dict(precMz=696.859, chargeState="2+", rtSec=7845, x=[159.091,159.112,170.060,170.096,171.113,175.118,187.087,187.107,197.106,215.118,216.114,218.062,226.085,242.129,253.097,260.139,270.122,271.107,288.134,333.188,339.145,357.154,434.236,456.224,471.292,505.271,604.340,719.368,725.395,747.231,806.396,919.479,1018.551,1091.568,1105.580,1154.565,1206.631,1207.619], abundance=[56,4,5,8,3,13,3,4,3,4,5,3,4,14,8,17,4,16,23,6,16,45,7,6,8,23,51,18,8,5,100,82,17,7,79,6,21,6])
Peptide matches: unidentified
Neutral mass: 1391.703 Da

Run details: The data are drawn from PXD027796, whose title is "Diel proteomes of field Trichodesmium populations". Experimental condition: organism: Trichodesmium; material: colonies of mixed morphology; setting: open ocean surface, subtropical Atlantic; extract: SDS protein extract, tryptic digest. Digest: trypsin. Run on Q Exactive HF.